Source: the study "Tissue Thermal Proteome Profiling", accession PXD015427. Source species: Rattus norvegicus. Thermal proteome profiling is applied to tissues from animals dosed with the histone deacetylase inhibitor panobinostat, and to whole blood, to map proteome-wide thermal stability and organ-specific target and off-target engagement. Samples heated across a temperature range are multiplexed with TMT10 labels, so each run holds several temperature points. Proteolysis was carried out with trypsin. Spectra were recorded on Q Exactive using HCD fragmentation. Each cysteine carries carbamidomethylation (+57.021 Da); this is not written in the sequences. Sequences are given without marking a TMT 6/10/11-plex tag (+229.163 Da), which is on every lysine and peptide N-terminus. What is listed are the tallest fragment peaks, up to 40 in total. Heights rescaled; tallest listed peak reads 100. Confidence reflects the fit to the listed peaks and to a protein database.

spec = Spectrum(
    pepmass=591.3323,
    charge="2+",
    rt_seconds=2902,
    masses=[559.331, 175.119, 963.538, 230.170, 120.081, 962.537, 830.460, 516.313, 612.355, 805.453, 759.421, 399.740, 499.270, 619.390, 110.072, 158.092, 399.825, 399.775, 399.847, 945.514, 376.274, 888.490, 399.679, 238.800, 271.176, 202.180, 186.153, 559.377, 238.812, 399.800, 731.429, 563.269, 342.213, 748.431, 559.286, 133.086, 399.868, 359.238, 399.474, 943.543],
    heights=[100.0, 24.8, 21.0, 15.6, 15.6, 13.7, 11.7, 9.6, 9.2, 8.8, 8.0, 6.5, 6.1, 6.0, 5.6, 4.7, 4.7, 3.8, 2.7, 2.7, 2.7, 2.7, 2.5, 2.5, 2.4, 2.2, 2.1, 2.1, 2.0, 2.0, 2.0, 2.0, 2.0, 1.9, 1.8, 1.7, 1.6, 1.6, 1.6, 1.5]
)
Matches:
1. M(+15.99)GELFALR, 0.99
Calculated monoisotopic mass: 1180.6477 Da
Precursor error: +2.0 ppm
Share of listed intensity explained: 69%
Protein's organism: Rattus norvegicus
Peaks accounted for: {"120.081": "immonium F", "158.092": "y1-NH3", "175.119": "y1", "230.170": "whole tag", "271.176": "y2-NH3", "342.213": "y3-NH3", "359.238": "y3", "499.270": "b3-CH4SO", "559.331": "precursor-CH4SO²⁺", "563.269": "b3", "612.355": "b4-CH4SO", "619.390": "y5", "748.431": "y6", "759.421": "b5-CH4SO", "805.453": "y7", "830.460": "b6-CH4SO", "943.543": "b7-CH4SO"}